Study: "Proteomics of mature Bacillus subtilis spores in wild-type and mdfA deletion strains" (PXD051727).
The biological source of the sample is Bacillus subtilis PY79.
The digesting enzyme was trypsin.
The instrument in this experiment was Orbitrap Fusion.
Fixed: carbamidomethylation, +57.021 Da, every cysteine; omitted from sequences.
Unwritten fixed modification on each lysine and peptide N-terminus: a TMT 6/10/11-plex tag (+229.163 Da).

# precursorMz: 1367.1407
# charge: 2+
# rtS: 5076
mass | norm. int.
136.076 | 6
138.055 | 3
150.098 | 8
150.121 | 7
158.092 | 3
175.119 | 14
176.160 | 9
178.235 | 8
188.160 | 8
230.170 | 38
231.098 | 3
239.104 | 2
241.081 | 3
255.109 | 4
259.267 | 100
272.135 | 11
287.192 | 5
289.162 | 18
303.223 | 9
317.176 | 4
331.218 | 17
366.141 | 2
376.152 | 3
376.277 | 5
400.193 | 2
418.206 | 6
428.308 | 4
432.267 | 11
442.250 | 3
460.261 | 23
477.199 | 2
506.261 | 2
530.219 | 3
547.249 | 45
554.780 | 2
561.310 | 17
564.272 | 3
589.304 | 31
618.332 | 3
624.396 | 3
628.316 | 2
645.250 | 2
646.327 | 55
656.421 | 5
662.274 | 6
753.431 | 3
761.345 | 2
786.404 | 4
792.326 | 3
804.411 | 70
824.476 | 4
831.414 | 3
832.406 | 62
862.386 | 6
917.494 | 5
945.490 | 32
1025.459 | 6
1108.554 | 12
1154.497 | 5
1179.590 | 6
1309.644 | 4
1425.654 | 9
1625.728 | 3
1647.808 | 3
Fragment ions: y1 +R (175.12); y2 +N (289.16); y3 +E (418.21); y4 +E (547.25); y5 +D (662.27); y6 +V (761.35); y7 +T (862.39); y8 +Y (1025.46); y9 +E (1154.50); y12 +GLT (1425.65); y14 +AE (1625.73); b1 +T (331.22); b2 +E (460.26); b3 +E (589.30); b4 +G (646.33); b5 +W (832.41); b6 +I (945.49); b7 +Y (1108.55); b8 +A (1179.59); y1-NH3 (158.09); y2-NH3 (272.14); y3-H2O (400.19); y4-NH3 (530.22); y5-NH3 (645.25); b2-H2O (442.25); b4-H2O (628.32); a1 (303.22); a2 (432.27); a3 (561.31); a4 (618.33); a5 (804.41); a6 (917.49); internal TE (231.10); immonium Y (136.08); whole tag (230.17)
Candidates, best first:
* TEEGWIYAEGLTEYTVDEENR, confident
Mods: only the fixed ones
Elemental formula: C117[13C]4H178N27[15N]O44
Theoretical neutral mass: 2732.2656 Da
Precursor mass error: +0.4 ppm
Intensity explained: 72%
Backbone bonds with an ion: 18 of 20
Precursor neutral mass: 2732.267 Da